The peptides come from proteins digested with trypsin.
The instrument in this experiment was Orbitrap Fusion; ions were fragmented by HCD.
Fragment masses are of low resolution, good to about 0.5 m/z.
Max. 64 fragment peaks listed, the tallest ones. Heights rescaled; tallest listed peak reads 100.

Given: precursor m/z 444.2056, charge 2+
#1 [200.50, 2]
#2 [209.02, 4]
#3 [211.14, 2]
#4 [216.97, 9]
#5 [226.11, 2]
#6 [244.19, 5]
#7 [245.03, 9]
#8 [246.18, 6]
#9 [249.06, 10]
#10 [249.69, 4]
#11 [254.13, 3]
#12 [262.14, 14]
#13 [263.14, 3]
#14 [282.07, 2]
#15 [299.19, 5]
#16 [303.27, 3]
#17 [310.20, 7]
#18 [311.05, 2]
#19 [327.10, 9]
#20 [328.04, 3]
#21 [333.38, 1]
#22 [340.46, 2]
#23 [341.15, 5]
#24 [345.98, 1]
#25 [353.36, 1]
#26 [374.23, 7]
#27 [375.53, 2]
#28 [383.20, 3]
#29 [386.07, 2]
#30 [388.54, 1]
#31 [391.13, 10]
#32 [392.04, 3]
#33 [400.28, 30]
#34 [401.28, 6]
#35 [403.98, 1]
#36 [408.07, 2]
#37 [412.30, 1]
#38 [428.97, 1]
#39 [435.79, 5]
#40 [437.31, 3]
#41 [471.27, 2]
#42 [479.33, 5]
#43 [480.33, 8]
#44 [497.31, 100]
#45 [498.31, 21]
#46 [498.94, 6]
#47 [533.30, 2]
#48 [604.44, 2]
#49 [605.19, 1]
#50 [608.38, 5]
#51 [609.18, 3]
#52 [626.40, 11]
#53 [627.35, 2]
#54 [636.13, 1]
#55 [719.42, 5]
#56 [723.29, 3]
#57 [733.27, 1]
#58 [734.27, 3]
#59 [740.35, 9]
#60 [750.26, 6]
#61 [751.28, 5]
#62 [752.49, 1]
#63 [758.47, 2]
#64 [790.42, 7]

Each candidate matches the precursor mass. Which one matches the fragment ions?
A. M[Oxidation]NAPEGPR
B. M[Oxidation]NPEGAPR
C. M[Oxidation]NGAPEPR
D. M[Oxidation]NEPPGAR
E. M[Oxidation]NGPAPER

D, M[Oxidation]NEPPGAR. A count of matched b and y ions gives 4 for A, 5 for B, 6 for C, 10 for D and 4 for E.

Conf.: near certain, 99%
Annotated peaks:
497.31 → y5
400.28 → y4
498.31 → y5 iso1
262.14 → b2
626.40 → y6
249.06 → y5^2
391.13 → b3
245.03 → b2-NH3
740.35 → y7
480.33 → y5-NH3
374.23 → b3-NH3
401.28 → y4 iso1
246.18 → y2
479.33 → y5-H2O
244.19 → b2-H2O
608.38 → y6-H2O
303.27 → y3
383.20 → y4-NH3
392.04 → b3 iso1
609.18 → y6-H2O iso1
627.35 → y6 iso1